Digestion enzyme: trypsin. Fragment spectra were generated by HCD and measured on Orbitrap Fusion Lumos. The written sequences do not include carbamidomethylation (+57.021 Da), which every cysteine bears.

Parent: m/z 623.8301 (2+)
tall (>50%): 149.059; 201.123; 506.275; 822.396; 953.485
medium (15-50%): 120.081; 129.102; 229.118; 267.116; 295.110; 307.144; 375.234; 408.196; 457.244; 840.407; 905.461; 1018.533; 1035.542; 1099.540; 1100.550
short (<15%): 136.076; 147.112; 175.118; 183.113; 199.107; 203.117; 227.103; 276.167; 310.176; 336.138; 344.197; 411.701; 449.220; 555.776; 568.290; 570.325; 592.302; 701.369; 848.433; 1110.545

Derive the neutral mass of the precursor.
1245.646 Da, where the mass equals 2 times (m/z − 1.00728).

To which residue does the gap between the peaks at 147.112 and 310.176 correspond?
The interval measures 163.064 and matches tyrosine (Y), residue mass 163.063.

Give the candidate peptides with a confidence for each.
DLLGFMLFYK (prob. 0.99)

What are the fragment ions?
  147.112 y1 +K
  310.176 y2 +Y
  457.244 y3 +F
  570.325 y4 +L
  701.369 y5 +M
  848.433 y6 +F
  905.461 y7 +G
  1018.533 y8 +L
  229.118 b2 +DL
  1100.550 b9
  129.102 y1-18
  201.123 a2
  336.138 internal GFM
  449.220 internal LGFM
  120.081 F immonium
  136.076 Y immonium

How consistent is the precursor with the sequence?
The expected m/z is 623.8307, making the error -0.9 ppm.

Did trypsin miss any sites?
It has none.